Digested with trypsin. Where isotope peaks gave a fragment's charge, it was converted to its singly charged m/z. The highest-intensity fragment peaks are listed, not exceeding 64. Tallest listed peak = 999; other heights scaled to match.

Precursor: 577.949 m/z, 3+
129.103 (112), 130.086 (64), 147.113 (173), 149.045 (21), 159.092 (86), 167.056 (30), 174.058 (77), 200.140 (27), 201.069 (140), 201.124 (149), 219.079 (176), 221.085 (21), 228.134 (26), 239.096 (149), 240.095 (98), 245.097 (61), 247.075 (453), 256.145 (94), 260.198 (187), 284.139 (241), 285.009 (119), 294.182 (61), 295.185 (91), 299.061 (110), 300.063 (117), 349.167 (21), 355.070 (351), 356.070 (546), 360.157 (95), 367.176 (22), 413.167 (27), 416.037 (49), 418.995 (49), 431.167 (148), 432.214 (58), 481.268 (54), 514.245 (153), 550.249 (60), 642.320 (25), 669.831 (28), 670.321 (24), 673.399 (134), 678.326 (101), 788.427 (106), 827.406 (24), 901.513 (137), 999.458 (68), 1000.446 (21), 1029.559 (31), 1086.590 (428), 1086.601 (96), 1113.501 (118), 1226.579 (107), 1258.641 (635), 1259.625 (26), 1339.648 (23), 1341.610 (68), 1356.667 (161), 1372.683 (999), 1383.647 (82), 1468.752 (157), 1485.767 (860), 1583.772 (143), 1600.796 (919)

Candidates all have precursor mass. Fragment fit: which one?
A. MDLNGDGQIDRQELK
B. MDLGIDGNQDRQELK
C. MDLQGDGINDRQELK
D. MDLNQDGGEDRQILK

Chosen: A (MDLNGDGQIDRQELK). Matched b and y ions stand at 12 for A, 9 for B, 9 for C and 9 for D.

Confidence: 0.99
Explained peaks: 1372.68 [y12], 1600.80 [y14], 1485.77 [y13], 1258.64 [y11], 247.08 [b2], 1086.59 [y9], 260.20 [y2], 219.08 [a2], 147.11 [y1], 1468.75 [y13-NH3], 1583.77 [y14-NH3], 901.51 [y7], 673.40 [y5], 129.10 [y1-H2O], 788.43 [y6], 678.33 [y12-NH3(2+)], 360.16 [b3], 130.09 [y1-NH3], 200.14 [internal LN-CO], 228.13 [internal LN]